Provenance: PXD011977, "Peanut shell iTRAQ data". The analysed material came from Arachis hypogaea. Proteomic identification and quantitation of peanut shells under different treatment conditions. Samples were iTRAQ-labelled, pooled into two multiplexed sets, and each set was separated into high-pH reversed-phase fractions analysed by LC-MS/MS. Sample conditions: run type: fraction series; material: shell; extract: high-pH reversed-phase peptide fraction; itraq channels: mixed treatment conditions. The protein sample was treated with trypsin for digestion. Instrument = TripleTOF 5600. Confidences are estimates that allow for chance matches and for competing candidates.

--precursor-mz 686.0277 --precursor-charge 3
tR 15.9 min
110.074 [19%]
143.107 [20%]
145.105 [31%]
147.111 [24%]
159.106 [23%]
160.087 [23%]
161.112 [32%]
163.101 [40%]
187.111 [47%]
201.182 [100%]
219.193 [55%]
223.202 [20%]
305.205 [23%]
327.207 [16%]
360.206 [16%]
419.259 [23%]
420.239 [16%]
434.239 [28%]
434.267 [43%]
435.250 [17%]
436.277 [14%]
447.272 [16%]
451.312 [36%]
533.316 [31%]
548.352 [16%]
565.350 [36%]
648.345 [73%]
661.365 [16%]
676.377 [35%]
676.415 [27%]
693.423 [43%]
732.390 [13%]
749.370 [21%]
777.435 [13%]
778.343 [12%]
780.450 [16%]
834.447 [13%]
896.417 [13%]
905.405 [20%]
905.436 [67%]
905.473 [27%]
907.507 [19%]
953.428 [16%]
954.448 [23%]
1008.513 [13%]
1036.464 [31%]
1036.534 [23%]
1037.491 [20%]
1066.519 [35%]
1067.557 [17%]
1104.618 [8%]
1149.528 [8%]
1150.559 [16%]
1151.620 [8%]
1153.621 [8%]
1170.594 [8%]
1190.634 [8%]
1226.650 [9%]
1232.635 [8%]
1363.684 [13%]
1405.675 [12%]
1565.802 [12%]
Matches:
- (+304.21)-EVDEQMIN(+0.98)VQNK(+304.21) - 45%
- (+304.21)-EVDEQMLN(+0.98)VQNK(+304.21) - 45%
Peak annotations, assuming the first:
451.312	y(1)
565.350	y(2)
693.423	y(3)
907.507	y(5)
1151.620	y(7)
533.316	b(2)
648.345	b(3)
905.436	b(5)
1036.464	b(6)
1363.684	b(9)
676.377	y(3)-NH3